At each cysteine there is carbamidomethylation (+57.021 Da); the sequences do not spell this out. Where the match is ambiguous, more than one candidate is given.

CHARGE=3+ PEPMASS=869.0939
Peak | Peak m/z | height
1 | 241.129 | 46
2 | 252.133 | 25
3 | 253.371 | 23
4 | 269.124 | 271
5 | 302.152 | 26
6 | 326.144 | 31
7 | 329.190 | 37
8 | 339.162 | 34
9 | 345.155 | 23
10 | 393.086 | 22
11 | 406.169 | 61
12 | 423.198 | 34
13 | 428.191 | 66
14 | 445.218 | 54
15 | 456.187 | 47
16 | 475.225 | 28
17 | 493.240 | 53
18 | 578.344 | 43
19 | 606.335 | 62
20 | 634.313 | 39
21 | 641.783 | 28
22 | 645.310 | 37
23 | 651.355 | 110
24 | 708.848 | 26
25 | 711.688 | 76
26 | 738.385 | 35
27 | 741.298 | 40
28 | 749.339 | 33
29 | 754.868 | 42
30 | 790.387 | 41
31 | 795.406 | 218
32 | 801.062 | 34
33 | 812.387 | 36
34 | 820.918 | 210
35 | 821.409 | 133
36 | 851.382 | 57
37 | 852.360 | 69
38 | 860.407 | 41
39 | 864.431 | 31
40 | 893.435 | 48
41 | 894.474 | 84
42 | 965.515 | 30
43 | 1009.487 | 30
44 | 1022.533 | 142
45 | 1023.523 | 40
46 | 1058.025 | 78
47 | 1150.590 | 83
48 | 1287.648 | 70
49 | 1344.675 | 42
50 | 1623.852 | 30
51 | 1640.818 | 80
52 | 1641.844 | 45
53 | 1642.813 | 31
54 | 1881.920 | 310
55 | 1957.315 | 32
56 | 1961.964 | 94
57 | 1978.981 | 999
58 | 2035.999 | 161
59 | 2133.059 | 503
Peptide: GFPGNPGPPGSPGAAGHQGAVGSPGPAGPR
Reliability: 0.99
Calculated mass: 2604.2582 Da
Protein's organism: Rattus norvegicus
Precursor neutral mass: 2604.260 Da
Order not shown by the fragments: G1-F2, G4-N5, P9-G10, P12-A15, P24-A27, G28-R30
Ions assigned: 252.13 (int. PGP), 269.12 (int. PGN), 302.15 (b3), 326.14 (int. GNPG), 329.19 (y3), 339.16 (int. PPGS), 423.20 (int. PGNPG), 456.19 (b5-NH3), 493.24 (int. PGPPGS), 651.36 (y7), 738.39 (y8), 795.41 (y9), 801.06 (y28 3+), 820.92 (y19 2+), 860.41 (b10-H2O), 864.43 (y20 2+), 894.47 (y10), 965.52 (y11), 1009.49 (y24-H2O 2+), 1022.53 (y12), 1058.03 (y25-H2O 2+), 1150.59 (y13), 1287.65 (y14), 1344.68 (y15), 1640.82 (y19), 1881.92 (y22), 1961.96 (y23-NH3), 1978.98 (y23), 2036.00 (y24), 2133.06 (y25)

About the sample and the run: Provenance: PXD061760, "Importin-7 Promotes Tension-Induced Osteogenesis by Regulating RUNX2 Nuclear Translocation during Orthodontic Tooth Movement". Material from Rattus norvegicus was analysed. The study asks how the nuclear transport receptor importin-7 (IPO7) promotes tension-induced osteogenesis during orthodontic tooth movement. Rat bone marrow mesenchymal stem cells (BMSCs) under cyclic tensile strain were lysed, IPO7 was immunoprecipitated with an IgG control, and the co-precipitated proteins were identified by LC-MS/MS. Sample conditions: material: bone marrow mesenchymal stem cells (lysate); pull-down: anti-IPO7 antibody; extract: immunoprecipitate. Proteins were proteolysed with trypsin. Instrument | Q Exactive. These are deconvoluted peaks, so an ion of higher charge, the precursor included, can appear at its 1+ m/z.